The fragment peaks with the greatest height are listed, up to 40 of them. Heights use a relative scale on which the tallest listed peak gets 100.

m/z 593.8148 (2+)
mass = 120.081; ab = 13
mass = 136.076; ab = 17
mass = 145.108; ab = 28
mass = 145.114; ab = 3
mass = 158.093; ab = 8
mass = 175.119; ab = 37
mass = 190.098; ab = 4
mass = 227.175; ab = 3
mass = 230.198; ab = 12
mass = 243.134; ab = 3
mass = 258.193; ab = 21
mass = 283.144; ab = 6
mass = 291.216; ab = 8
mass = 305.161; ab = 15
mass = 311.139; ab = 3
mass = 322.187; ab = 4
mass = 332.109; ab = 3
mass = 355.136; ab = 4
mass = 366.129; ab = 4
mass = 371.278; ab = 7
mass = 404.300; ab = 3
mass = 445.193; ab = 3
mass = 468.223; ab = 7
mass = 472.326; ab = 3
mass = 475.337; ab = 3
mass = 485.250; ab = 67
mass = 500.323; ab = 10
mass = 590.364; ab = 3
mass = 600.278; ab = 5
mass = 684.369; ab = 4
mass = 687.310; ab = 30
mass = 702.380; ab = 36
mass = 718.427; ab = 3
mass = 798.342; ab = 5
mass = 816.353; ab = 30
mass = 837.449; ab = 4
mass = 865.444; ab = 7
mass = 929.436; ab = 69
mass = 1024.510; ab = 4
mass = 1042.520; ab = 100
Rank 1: [iTRAQ4plex]-LLESDYFR
Probability correct: 0.99
Other contenders: none in contention
Theoretical neutral mass: 1185.6152 Da | Intensity explained: 77% | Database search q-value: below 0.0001 | Protein match: ERO1-like protein alpha (Ero1a, Q8R180) | Position in protein: 68-75 | Taxon: Mus musculus | Observed mass: 1185.615 Da
Peak labels: 120.08 imm(F), 136.08 imm(Y), 145.11 intact tag, 158.09 y1-NH3+, 175.12 y1+, 230.20 a1+, 243.13 internal-LE, 258.19 b1+, 283.14 internal-YF-CO, 305.16 y2-NH3+, 311.14 internal-YF, 322.19 y2+, 332.11 internal-ESD, 366.13 internal-SDY, 371.28 b2+, 445.19 internal-LESD, 468.22 y3-NH3+, 472.33 a3+, 485.25 y3+, 500.32 b3+, 600.28 y4+, 684.37 b5-H2O+, 687.31 y5+, 702.38 b5+, 798.34 y6-H2O+, 816.35 y6+, 837.45 a6+, 865.44 b6+, 929.44 y7+

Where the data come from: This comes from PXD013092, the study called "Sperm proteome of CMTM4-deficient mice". Taxonomy: Mus musculus. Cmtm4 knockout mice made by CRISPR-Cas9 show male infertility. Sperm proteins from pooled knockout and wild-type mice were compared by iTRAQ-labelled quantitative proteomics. The sample: material: sperm; itraq mix: Cmtm4 knockout and wild type. Protease used: trypsin. Acquisition was done on Q Exactive.